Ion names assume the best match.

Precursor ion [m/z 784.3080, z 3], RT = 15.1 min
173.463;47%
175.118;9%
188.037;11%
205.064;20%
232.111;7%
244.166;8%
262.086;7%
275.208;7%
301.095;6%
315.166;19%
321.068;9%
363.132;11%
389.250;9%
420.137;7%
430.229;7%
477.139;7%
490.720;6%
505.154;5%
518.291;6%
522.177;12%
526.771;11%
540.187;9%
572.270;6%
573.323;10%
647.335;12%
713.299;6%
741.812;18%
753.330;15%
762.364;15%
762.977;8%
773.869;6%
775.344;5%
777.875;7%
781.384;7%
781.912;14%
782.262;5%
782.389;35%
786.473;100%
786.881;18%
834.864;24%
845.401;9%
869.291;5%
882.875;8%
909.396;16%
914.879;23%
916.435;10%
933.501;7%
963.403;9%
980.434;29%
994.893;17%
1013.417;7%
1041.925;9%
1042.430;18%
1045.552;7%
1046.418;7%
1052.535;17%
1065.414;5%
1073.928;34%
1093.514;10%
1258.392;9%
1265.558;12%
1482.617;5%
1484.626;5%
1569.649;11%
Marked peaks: 275.208 [y2+ +KK], 389.250 [y3+ +N], 518.291 [y4+ +E], 647.335 [y5+ +E], 762.364 [y6+ +D], 909.396 [y7+ +M[Oxidation]], 980.434 [y8+ +A], 490.720 [y8++], 1093.514 [y9+ +I], 1265.558 [y11+ +GD], 713.299 [y12++ +C[Carbamidomethyl]], 1482.617 [y13+ +G], 741.812 [y13++], 1569.649 [y14+ +S], 834.864 [y15++ +V], 914.879 [y16++ +C[Carbamidomethyl]], 994.893 [y17++ +C[Carbamidomethyl]], 1073.928 [y19++ +GT], 205.064 [b2+ +GM[Oxidation]], 262.086 [b3+ +G], 363.132 [b4+ +T], 782.262 [b7+ +C[Carbamidomethyl]C[Carbamidomethyl]V], 869.291 [b8+ +S], 1258.392 [b12+], 315.166 [y5-H2O++], 845.401 [y7-CH4SO+], 916.435 [y8-CH4SO+], 963.403 [y8-NH3+], 882.875 [y16-CH4SO++], 1041.925 [y19-CH4SO++], 1065.414 [y19-NH3++], 505.154 [b5-H2O+], 762.977 [p-CH4SO+++], 321.068 [int C[Carbamidomethyl]C[Carbamidomethyl]], 420.137 [int C[Carbamidomethyl]C[Carbamidomethyl]V], 1042.430 [y19-CH4SO++ isotope]
Peptide: GM[Oxidation]GTC[Carbamidomethyl]C[Carbamidomethyl]VSGC[Carbamidomethyl]GDIAM[Oxidation]DEENKK
P(correct): 0.99
PTMs: oxidation on M2, carbamidomethylation on C5, carbamidomethylation on C6, carbamidomethylation on C10 and oxidation on M15; Calculated monoisotopic mass: 2349.9004 Da; Bonds covered: 17 of 20; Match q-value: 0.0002

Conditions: Digest: trypsin. Recorded with HCD fragmentation (instrument: Orbitrap Fusion).